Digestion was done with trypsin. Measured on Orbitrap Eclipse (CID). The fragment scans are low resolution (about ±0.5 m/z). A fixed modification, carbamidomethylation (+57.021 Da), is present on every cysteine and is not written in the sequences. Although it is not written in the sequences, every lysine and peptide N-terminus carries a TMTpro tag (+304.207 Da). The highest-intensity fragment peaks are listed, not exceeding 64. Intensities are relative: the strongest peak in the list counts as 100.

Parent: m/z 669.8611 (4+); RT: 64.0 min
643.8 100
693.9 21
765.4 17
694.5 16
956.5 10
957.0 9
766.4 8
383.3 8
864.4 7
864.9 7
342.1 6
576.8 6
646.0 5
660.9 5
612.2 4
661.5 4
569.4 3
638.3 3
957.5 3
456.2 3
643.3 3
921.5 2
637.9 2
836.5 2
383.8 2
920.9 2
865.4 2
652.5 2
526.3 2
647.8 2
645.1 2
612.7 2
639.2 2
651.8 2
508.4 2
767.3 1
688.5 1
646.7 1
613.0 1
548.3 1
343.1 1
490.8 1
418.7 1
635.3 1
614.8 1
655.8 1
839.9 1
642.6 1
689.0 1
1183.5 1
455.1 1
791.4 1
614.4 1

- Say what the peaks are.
  456.2 is y4 | 569.4 is y5 | 765.4 is y7 | 383.3 is y7^2 | 836.5 is y8 | 646.0 is y12^2 | 693.9 is b7^2 | 864.4 is b10^2 | 920.9 is b11^2 | 956.5 is b12^2 | 766.4 is y7 13C

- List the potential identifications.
  AKGDDQYPEDLAPVISHGR
Confidence: high